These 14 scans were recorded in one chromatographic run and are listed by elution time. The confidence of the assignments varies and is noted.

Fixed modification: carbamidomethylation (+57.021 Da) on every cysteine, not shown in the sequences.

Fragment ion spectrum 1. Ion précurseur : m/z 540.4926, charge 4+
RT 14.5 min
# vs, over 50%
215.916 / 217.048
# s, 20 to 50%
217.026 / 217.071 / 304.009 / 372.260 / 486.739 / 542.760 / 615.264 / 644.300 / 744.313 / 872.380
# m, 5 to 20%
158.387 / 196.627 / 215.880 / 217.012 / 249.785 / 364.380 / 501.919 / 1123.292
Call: AREEEEQGEEGGDGAAGDPKK
Confidence: very likely, 90%
Alternative assignments: none found
Share of listed intensity explained: 33% | Bond coverage: 5 of 20 | Taxon: Bos taurus
Assigned peaks: y3 372.26 | y11²⁺ 486.74 | b5 615.26 | y14²⁺ 644.30 | b6 744.31 | b7 872.38

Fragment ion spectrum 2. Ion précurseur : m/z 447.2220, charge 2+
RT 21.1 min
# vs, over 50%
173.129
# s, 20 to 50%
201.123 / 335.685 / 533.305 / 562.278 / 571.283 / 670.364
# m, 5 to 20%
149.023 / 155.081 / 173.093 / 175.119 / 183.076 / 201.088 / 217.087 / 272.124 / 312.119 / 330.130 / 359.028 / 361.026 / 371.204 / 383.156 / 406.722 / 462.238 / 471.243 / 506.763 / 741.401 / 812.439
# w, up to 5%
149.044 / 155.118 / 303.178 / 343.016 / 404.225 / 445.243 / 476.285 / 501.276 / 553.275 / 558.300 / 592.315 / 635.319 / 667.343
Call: EATFSNPK
Confidence: very likely, 90%
Alternative assignments: none found
Share of listed intensity explained: 7% | Bond coverage: 3 of 7 | Taxon: Bos taurus
Assigned peaks: a2 173.09 | b2-H2O 183.08 | b2 201.09 | y4 445.24 | y5 592.32

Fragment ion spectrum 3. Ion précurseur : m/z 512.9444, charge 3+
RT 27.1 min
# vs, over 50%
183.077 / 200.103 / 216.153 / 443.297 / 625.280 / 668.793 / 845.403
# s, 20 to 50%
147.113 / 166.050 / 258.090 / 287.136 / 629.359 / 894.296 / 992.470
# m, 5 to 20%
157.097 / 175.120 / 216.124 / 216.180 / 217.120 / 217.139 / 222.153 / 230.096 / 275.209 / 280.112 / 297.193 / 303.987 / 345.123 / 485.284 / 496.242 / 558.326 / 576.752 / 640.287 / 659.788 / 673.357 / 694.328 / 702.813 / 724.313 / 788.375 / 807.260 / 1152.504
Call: PHQYPALTPEQKK
Confidence: very likely, 90%
Alternative assignments: none found
Share of listed intensity explained: 7% | Bond coverage: 4 of 12 | Taxon: Bos taurus
Assigned peaks: y1 147.11 | y2 275.21 | y5 629.36 | b6 694.33
Probable second peptide in the scan: AQSPCFGDDDPAKK, charge 3, m/z 512.56; its peaks: b2 200.10 | b3 287.14 | y4 443.30 | y5 558.33 | y6 673.36 | y7 788.38 | y8 845.40 | y9 992.47 | y10 1152.50

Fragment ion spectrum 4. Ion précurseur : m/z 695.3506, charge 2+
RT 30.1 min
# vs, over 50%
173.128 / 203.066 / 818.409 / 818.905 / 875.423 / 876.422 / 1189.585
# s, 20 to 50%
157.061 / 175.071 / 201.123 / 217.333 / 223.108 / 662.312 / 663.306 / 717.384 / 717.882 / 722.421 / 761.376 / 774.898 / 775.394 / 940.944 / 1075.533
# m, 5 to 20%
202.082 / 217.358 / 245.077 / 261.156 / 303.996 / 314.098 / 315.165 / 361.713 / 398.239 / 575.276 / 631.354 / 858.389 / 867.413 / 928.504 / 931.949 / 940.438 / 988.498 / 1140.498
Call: TVNSLNVSANENK
Confidence: near certain, 99%
Alternative assignments: none found
Share of listed intensity explained: 34% | Bond coverage: 8 of 12 | Taxon: Bos taurus
Assigned peaks: a2 173.13 | b2 201.12 | y2 261.16 | b3 315.17 | y5 575.28 | y6 662.31 | y7 761.38 | y8-NH3 858.39 | y8 875.42 | y9 988.50 | y10 1075.53 | y11 1189.59

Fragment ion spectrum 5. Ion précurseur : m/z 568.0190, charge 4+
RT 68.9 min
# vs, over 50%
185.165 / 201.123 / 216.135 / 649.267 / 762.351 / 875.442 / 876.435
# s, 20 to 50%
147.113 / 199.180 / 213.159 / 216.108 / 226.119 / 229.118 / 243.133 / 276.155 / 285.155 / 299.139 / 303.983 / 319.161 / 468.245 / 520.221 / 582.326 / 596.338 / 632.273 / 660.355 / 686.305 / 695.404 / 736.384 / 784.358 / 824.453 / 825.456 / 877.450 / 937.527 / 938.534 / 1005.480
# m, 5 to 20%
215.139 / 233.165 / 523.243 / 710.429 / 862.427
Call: IVYYYHDADGQFHLIDGDK
Confidence: very likely, 90%
Alternative assignments: none found
Share of listed intensity explained: 17% | Bond coverage: 5 of 18 | Taxon: Bos taurus
Assigned peaks: y1 147.11 | a2 185.17 | b2 213.16 | y3 319.16 | y14³⁺ 523.24 | y6 660.36 | y17³⁺ 686.31 | y14²⁺ 784.36
Probable second peptide in the scan: DIKPQLELIEDEEK, charge 3, m/z 566.96; its peaks: b2 229.12 | y2 276.16 | y4 520.22 | b5 582.33 | y5 649.27 | b6 695.40 | y6 762.35 | b7 824.45

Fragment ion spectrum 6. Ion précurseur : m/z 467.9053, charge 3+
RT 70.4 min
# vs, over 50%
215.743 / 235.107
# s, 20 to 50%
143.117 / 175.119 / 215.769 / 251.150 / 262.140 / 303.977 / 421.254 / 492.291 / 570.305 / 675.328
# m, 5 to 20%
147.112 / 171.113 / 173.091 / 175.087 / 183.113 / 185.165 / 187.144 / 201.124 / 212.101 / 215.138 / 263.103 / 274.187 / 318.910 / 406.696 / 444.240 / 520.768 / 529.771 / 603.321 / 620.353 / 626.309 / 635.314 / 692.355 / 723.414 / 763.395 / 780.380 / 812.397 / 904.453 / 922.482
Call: DFLTLHGLQDDK
Confidence: very likely, 90%
Alternative assignments: none found
Share of listed intensity explained: 31% | Bond coverage: 5 of 11 | Taxon: Bos taurus
Assigned peaks: y1 147.11 | a2 235.11 | y2 262.14 | b2 263.10 | y7²⁺ 406.70 | internal LHGL 421.25 | y10²⁺ 570.31 | y6 675.33 | y7 812.40

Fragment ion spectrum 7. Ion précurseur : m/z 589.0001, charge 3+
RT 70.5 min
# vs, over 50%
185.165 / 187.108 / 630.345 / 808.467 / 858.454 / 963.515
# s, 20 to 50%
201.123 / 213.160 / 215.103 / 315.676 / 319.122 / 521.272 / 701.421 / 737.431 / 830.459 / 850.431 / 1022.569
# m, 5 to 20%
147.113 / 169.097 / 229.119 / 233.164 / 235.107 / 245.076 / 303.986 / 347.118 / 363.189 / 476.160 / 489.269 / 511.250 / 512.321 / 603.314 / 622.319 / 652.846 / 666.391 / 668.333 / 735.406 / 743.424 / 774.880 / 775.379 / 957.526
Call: KGVNLPGAAVDLPAVSEK
Confidence: near certain, 99%
Alternative assignments: none found
Share of listed intensity explained: 39% | Bond coverage: 9 of 17
Assigned peaks: y1 147.11 | b2-NH3 169.10 | y6²⁺ 315.68 | y3 363.19 | internal PGAAVD 511.25 | b5 512.32 | y6 630.35 | b7 666.39 | b8 737.43 | y7 743.42 | b9 808.47 | y8 858.45 | y9 957.53 | b11 1022.57
Probable second peptide in the scan: CWEIVDNIK, charge 2, m/z 588.79; its peaks: b2 347.12 | b3 476.16 | y4 489.27 | y6 701.42 | y7 830.46

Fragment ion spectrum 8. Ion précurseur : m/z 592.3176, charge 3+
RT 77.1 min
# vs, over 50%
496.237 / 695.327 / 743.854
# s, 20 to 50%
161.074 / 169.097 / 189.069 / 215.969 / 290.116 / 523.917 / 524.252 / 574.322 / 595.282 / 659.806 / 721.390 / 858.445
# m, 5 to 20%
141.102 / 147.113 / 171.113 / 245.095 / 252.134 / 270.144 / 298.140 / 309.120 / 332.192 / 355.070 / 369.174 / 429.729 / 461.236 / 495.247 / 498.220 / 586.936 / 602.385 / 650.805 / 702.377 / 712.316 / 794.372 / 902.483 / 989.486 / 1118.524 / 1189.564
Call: ISVM(ox)GGEQAANVLATVAK
Confidence: toss-up, 60%
Alternative assignments: none found
Assigned peaks: y1 147.11 | y6 602.39
Probable second peptide in the scan: GMTPAEAEMHFLENAK, charge 3, m/z 592.61; its peaks: b2 189.07 | b3 290.12 | y3 332.19 | y4 461.24 | y5 574.32 | y6 721.39 | y7 858.45 | y8 989.49 | y9 1118.52 | y10 1189.56

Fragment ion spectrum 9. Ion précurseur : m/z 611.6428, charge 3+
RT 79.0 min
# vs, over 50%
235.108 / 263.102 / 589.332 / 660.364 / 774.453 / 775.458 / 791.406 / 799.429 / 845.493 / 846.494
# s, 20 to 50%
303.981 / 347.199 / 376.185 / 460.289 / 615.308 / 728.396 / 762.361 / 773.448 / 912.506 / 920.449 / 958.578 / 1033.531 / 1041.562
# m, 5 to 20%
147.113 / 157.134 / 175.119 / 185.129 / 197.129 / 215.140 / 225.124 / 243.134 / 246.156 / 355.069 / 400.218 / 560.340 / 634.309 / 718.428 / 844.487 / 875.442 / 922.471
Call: ELEEVVTSALQQETEK
Confidence: very likely, 90%
Alternative assignments: none found
Share of listed intensity explained: 10% | Bond coverage: 6 of 15 | Taxon: Bos taurus
Assigned peaks: y1 147.11 | a2 215.14 | b2-H2O 225.12 | b2 243.13 | y5 634.31 | y6 762.36 | y7 875.44 | y9 1033.53
Probable second peptide in the scan: DFLAGGVAAAISK, charge 2, m/z 610.34; its peaks: b2 263.10 | b3 376.19 | y6 560.34 | y9 773.45 | y10 844.49

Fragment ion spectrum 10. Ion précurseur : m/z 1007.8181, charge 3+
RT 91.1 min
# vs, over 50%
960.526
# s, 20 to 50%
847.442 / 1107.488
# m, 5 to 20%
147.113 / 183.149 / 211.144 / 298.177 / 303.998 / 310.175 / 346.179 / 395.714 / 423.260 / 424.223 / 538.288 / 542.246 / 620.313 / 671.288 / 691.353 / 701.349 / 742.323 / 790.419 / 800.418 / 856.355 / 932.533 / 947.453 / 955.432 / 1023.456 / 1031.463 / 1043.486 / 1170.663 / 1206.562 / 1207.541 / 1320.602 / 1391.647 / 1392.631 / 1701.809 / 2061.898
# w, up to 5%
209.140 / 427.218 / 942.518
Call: HVSPAGAAVGIPLSEDEANVCM(ox)VYDLYK
Confidence: near certain, 99%
Alternative assignments: none found
Share of listed intensity explained: 89% | Bond coverage: 17 of 27 | Taxon: Bos taurus
Assigned peaks: y1 147.11 | internal IP-CO 183.15 | a2 209.14 | internal IP 211.14 | internal PLS 298.18 | y2 310.18 | b8²⁺ 346.18 | b9²⁺ 395.71 | y3 423.26 | b10²⁺ 424.22 | internal PLSE 427.22 | y4 538.29 | internal PLSED 542.25 | b7 620.31 | internal PLSEDE 671.29 | b8 691.35 | y5 701.35 | b9 790.42 | y6 800.42 | b10 847.44 | a11 932.53 | b11-H2O 942.52 | y7 947.45 | b11 960.53 | y17²⁺ 1031.46 | y8-CH4SO 1043.49 | y8 1107.49 | b13 1170.66 | y9 1206.56 | y10 1320.60 | y11 1391.65 | y17 2061.90

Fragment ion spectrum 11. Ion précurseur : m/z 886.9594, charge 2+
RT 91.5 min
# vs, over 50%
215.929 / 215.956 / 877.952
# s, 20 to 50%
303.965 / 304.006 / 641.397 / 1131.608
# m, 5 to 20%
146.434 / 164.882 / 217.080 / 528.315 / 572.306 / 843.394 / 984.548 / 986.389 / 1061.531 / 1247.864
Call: QPSESIFLDDLGPNLK
Confidence: very likely, 90%
Alternative assignments: none found
Share of listed intensity explained: 38% | Bond coverage: 4 of 15
Assigned peaks: y5 528.32 | y6 641.40 | p-H2O²⁺ 877.95 | y9 984.55 | y10 1131.61

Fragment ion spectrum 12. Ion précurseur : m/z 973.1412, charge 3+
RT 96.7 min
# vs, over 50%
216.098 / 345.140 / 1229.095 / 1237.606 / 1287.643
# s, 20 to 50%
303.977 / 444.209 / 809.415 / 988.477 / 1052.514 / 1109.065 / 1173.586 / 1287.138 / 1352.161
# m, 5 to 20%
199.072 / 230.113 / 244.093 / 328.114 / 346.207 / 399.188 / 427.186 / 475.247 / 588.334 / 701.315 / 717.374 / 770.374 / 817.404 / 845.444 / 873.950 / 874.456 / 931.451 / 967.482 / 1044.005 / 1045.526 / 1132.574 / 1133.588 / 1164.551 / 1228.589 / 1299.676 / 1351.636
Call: TNEVQELQNDLDRETSSLQELEAQK
Confidence: near certain, 99%
Alternative assignments: none found
Share of listed intensity explained: 82% | Bond coverage: 16 of 24 | Taxon: Bos taurus
Assigned peaks: b2-NH3 199.07 | b2 216.10 | internal NE 244.09 | b3-NH3 328.11 | b3 345.14 | y3 346.21 | b4-NH3 427.19 | b4 444.21 | y4 475.25 | y5 588.33 | b6 701.32 | y6 717.37 | y14²⁺ 817.40 | y7 845.44 | y15²⁺ 873.95 | y15²⁺ 13C 874.46 | y16²⁺ 931.45 | p-NH3³⁺ 967.48 | y17²⁺ 988.48 | y18-NH3²⁺ 1044.01 | y18²⁺ 1052.51 | y19²⁺ 1109.07 | y10 1132.57 | y20-H2O²⁺ 1164.55 | y20²⁺ 1173.59 | y21-H2O²⁺ 1228.59 | y21-NH3²⁺ 1229.10 | y21²⁺ 1237.61 | y22²⁺ 1287.14 | y22²⁺ 13C 1287.64 | y23²⁺ 1351.64

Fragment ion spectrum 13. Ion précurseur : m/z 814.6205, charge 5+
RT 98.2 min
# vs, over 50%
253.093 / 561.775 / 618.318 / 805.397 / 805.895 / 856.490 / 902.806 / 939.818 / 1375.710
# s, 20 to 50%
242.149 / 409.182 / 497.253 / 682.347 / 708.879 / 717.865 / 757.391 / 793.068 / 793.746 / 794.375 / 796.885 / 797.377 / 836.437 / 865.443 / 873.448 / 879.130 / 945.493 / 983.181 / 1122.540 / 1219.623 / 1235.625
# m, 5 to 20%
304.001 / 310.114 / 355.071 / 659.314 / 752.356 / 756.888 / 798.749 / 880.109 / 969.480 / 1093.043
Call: KLHDEEIQELQAQIQEQHVQIDMDVSKPDLTAALR
Confidence: very likely, 90%
Alternative assignments: none found
Share of listed intensity explained: 58% | Bond coverage: 11 of 34 | Taxon: Bos taurus
Assigned peaks: internal IQ 242.15 | internal HD 253.09 | b8²⁺ 497.25 | b9²⁺ 561.78 | b10²⁺ 618.32 | b11²⁺ 682.35 | y13²⁺ 708.88 | b12²⁺ 717.87 | b6 752.36 | y14-H2O²⁺ 757.39 | y21³⁺ 798.75 | y22³⁺ 836.44 | y8 856.49 | b7 865.44 | y23³⁺ 879.13 | y24³⁺ 902.81 | y25³⁺ 945.49 | y26³⁺ 983.18 | b9 1122.54 | b10 1235.63

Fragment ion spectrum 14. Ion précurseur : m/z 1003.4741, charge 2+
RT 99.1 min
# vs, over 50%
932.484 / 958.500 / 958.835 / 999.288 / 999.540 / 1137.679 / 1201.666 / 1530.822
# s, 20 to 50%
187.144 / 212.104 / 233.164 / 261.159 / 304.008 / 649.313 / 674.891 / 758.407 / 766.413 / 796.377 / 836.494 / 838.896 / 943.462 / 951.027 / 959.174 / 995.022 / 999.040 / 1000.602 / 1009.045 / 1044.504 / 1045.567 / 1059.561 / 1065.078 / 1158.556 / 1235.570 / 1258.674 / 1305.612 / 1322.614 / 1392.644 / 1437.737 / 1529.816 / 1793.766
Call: TDLPAWSAAMDAGLEAMQK
Confidence: toss-up, 60%
Alternative assignments: none found
Assigned peaks: y16²⁺ 838.90 | y12 1235.57 | y13 1322.61

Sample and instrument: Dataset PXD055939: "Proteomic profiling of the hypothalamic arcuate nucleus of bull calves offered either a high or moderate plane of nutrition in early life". Biological source: Bos taurus. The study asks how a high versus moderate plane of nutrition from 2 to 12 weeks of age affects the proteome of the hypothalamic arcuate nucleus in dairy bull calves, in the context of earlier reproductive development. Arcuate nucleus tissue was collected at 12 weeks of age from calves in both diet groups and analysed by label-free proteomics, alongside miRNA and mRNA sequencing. Tissue homogenised with beads, protein extracted and digested with the PreOmics iST kit; peptides in 3% acetonitrile/0.1% formic acid analysed by label-free nanoLC-MS/MS on an M-Class UPLC coupled to a Q Exactive HF-X; MaxQuant/Andromeda search. Conditions of this sample: material: hypothalamic arcuate nucleus. Digestion was done with trypsin. The experiment used HCD for fragmentation.